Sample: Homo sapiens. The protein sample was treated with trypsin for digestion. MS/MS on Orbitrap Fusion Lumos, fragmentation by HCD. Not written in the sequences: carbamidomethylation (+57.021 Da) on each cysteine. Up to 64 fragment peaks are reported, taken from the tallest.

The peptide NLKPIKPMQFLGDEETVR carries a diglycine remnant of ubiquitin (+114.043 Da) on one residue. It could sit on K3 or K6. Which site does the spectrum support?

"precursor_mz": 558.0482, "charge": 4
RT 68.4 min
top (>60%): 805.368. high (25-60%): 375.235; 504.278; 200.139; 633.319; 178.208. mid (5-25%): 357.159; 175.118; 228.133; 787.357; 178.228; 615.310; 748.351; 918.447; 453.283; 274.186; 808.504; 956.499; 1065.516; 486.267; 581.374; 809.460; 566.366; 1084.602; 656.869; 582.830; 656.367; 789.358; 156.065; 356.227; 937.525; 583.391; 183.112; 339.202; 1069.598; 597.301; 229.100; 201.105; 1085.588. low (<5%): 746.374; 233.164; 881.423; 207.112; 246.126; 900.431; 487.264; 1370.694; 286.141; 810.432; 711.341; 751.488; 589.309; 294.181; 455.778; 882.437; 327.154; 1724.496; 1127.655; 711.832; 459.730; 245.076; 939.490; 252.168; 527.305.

b3 at 356.227 and b5 at 566.366 can be explained by K6 but not by K3. The residue carrying it is K6: NLKPIK[GG]PMQFLGDEETVR.

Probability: 99%
Assigned peaks: 175.118 [y1]; 200.139 [a2]; 201.105 [int. PM-CO]; 228.133 [b2]; 229.100 [int. PM]; 245.076 [int. DE]; 274.186 [y2]; 286.141 [int. LGD]; 339.202 [b3-NH3]; 356.227 [b3]; 357.159 [int. PMQ]; 375.235 [y3]; 453.283 [b4]; 459.730 [y8^2+]; 486.267 [y4-H2O]; 504.278 [y4]; 566.366 [b5]; 581.374 [int. KPIK[GG]]; 582.830 [b9^2+]; 615.310 [y5-H2O]; 633.319 [y5]; 656.367 [b10^2+]; 656.869 [b10^2+ isotope]; 711.341 [y12^2+]; 748.351 [y6]; 787.357 [y7-H2O]; 805.368 [y7]; 808.504 [b6]; 900.431 [y8-H2O]; 918.447 [y8]; 1065.516 [y9]